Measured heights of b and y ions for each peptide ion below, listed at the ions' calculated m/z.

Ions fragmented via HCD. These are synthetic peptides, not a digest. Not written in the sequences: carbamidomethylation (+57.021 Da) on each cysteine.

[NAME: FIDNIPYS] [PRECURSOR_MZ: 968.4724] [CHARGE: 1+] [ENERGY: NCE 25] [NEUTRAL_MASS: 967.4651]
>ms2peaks
261.160:11 (b2)
269.113:3 (y2)
366.166:59 (y3)
376.187:6 (b3)
479.250:4 (y4)
490.230:81 (b4)
603.314:100 (b5)
//

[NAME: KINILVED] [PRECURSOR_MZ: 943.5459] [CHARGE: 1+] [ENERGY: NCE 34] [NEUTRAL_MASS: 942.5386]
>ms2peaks
242.186:15 (b2)
263.087:10 (y2)
356.229:46 (b3)
362.156:7 (y3)
469.313:100 (b4)
475.240:5 (y4)
582.397:91 (b5)
681.466:64 (b6)
810.508:19 (b7)
//

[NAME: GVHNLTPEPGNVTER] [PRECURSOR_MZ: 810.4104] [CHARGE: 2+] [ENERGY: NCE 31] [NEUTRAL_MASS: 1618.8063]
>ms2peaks
175.119:9 (y1)
294.156:32 (b3)
405.209:3 (y3)
408.199:33 (b4)
521.283:26 (b5)
622.331:20 (b6)
732.365:10 (y13²⁺)
772.395:41 (y7)
848.426:3 (b8)
901.437:3 (y8)
998.490:100 (y9)
1099.538:49 (y10)
1212.622:19 (y11)
1326.665:25 (y12)
//

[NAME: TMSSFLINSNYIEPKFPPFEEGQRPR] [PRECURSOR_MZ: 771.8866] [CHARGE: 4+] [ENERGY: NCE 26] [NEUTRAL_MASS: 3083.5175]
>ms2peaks
175.119:9 (y1)
233.095:59 (b2)
272.172:4 (y2)
307.180:4 (y5²⁺)
320.127:20 (b3)
371.701:6 (y6²⁺)
407.159:4 (b4)
436.223:10 (y7²⁺)
528.948:6 (y13³⁺)
554.228:7 (b5)
558.283:4 (y9²⁺)
606.810:58 (y10²⁺)
613.353:3 (y5)
664.011:6 (y16³⁺)
667.312:9 (b6)
680.344:17 (y11²⁺)
702.025:6 (y17³⁺)
731.036:26 (y18³⁺)
742.395:4 (y6)
744.391:14 (y12²⁺)
769.050:93 (y19³⁺)
780.396:7 (b7)
792.918:87 (y13²⁺)
806.745:100 (y20³⁺)
844.440:61 (y21³⁺)
857.439:46 (y14²⁺)
893.462:30 (y22³⁺)
913.981:46 (y15²⁺)
922.473:25 (y23³⁺)
936.964:3 (b16²⁺)
951.484:57 (y24³⁺)
995.513:19 (y16²⁺)
1018.506:4 (y8)
1052.534:22 (y17²⁺)
1096.050:22 (y18²⁺)
1153.072:62 (y19²⁺)
1209.614:25 (y20²⁺)
1266.156:3 (y21²⁺)
//

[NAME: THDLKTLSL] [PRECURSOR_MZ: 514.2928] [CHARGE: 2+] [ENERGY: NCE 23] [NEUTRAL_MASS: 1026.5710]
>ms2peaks
132.102:12 (y1)
219.134:31 (y2)
239.114:78 (b2)
332.218:5 (y3)
354.141:15 (b3)
405.229:14 (b7²⁺)
448.745:28 (b8²⁺)
463.769:45 (y8²⁺)
467.225:7 (b4)
561.361:7 (y5)
595.320:7 (b5)
674.445:15 (y6)
696.367:6 (b6)
789.472:100 (y7)
809.452:19 (b7)
896.484:8 (b8)
//

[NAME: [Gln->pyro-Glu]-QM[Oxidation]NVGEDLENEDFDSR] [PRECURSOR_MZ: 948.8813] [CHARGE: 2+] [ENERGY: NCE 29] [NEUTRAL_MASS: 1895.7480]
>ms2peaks
175.119:8 (y1)
259.075:25 (b2)
262.151:45 (y2)
373.118:99 (b3)
377.178:19 (y3)
472.186:74 (b4)
524.246:23 (y4)
529.208:20 (b5)
639.273:29 (y5)
658.250:5 (b6)
762.826:2 (y13²⁺)
768.316:16 (y6)
773.277:9 (b7)
882.359:53 (y7)
1011.401:44 (y8)
1124.485:25 (y9)
1239.512:50 (y10)
1258.489:2 (b11)
1368.555:15 (y11)
1425.576:100 (y12)
1524.645:4 (y13)
//

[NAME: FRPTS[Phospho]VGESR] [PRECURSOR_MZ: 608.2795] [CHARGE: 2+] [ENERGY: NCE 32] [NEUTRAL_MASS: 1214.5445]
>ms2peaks
175.119:23 (y1)
262.151:100 (y2)
304.177:79 (b2)
448.215:20 (y4)
456.695:7 (y8²⁺)
502.277:6 (b4)
547.283:25 (y5)
912.382:27 (y8)
954.408:12 (b8)
//

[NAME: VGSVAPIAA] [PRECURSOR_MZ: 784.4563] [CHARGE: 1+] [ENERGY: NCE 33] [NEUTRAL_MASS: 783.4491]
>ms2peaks
157.097:1 (b2)
161.092:4 (y2)
244.129:14 (b3)
274.176:6 (y3)
343.198:4 (b4)
371.229:100 (y4)
414.235:8 (b5)
442.266:20 (y5)
511.287:5 (b6)
624.372:5 (b7)
695.409:3 (b8)
//

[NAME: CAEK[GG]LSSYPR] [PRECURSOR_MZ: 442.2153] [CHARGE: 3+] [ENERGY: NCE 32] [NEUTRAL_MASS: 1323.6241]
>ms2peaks
175.119:20 (y1)
232.075:24 (b2)
272.172:40 (y2)
361.118:17 (b3)
435.235:24 (y3)
522.267:66 (y4)
603.255:4 (b4)
609.299:100 (y5)
722.383:20 (y6)
//

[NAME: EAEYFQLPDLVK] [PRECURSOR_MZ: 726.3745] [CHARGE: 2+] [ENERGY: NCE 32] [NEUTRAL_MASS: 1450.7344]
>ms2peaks
147.113:10 (y1)
201.087:28 (b2)
246.181:7 (y2)
330.130:34 (b3)
359.265:12 (y3)
474.292:5 (y4)
480.282:2 (y8²⁺)
493.193:4 (b4)
571.345:100 (y5)
640.261:3 (b5)
684.429:46 (y6)
768.320:1 (b6)
812.488:28 (y7)
881.404:1 (b7)
959.556:51 (y8)
1122.619:23 (y9)
1251.662:6 (y10)
//

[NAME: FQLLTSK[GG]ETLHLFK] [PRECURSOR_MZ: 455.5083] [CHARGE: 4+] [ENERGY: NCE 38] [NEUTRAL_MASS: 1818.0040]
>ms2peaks
147.113:40 (y1)
272.666:12 (y4²⁺)
276.134:100 (b2)
294.181:59 (y2)
389.218:36 (b3)
406.228:3 (y9³⁺)
407.265:32 (y3)
444.253:4 (y7²⁺)
502.302:3 (b4)
509.284:2 (b12³⁺)
544.324:41 (y4)
565.322:10 (y8²⁺)
608.838:10 (y9²⁺)
657.408:17 (y5)
659.362:9 (y10²⁺)
758.456:30 (y6)
887.499:43 (y7)
1129.636:3 (y8)
1216.668:3 (y9)
//

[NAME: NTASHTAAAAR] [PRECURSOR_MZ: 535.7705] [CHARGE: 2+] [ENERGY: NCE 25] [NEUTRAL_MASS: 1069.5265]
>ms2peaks
175.119:19 (y1)
216.098:85 (b2)
246.156:5 (y2)
287.135:22 (b3)
317.193:11 (y3)
349.191:29 (y7²⁺)
374.167:23 (b4)
388.230:16 (y4)
392.707:39 (y8²⁺)
428.225:100 (y9²⁺)
459.267:40 (y5)
478.749:58 (y10²⁺)
511.226:23 (b5)
560.315:94 (y6)
612.274:22 (b6)
683.311:4 (b7)
697.374:75 (y7)
754.348:9 (b8)
784.406:99 (y8)
825.385:10 (b9)
855.443:77 (y9)
896.422:5 (b10)
956.491:12 (y10)
//

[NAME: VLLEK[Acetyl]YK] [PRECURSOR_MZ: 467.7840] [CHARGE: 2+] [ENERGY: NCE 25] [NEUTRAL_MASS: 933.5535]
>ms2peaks
147.113:2 (y1)
213.160:32 (b2)
310.176:2 (y2)
326.244:2 (b3)
361.708:7 (y5²⁺)
418.250:5 (y6²⁺)
480.282:7 (y3)
609.324:19 (y4)
722.408:100 (y5)
835.492:19 (y6)
//

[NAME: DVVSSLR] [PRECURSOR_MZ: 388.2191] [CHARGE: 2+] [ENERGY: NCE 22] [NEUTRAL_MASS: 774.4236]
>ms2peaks
175.119:1 (y1)
215.103:39 (b2)
281.171:7 (y5²⁺)
314.171:4 (b3)
375.235:6 (y3)
462.267:50 (y4)
561.336:100 (y5)
//